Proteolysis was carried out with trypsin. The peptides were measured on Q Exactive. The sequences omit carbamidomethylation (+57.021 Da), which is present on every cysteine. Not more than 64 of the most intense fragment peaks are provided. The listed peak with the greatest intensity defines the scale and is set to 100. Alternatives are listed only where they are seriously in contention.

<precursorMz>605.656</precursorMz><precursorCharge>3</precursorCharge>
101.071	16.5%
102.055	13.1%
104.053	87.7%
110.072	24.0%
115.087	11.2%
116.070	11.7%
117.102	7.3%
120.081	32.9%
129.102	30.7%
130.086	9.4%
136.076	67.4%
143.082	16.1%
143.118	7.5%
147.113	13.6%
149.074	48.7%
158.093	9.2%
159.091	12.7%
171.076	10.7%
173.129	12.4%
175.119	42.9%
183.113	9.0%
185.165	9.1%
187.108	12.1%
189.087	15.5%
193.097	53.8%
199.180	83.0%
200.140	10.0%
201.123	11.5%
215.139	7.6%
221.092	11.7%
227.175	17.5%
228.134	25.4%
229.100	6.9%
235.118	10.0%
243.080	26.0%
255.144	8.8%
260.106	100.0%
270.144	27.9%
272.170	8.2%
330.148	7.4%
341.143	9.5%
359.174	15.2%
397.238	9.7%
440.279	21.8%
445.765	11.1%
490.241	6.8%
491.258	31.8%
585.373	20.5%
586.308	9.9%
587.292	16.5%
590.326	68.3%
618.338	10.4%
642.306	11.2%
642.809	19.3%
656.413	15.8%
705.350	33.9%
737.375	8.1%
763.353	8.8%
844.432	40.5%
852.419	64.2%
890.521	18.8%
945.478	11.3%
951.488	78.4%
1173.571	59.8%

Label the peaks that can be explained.
| m/z | ion |
|---|---|
| 175.119 | y1 +R |
| 490.241 | y3 +WE |
| 618.338 | y4 +K |
| 844.432 | y6 +PE |
| 945.478 | y7 +T |
| 1173.571 | y9 +PM |
| 587.292 | y9^2 |
| 227.175 | b2 +II |
| 158.093 | y1-17 |
| 642.809 | y10-17^2 |
| 199.180 | a2 |
| 330.148 | int(PMT) |
| 101.071 | imm(Q) |
| 102.055 | imm(E) |
| 104.053 | imm(M) |
| 159.091 | imm(W) |

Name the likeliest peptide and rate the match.
- IISTVQPMTPEKWER, probability 99%

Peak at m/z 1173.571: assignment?
m/z 1173.571, ion y9, the last 9 residues (PMTPEKWER), charge 1+.

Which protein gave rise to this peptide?
Tim44-like domain-containing protein (NCU01983, V5INW8), residues 278 to 292.

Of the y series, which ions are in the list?
y1, y3, y4, y6, y7 and y9.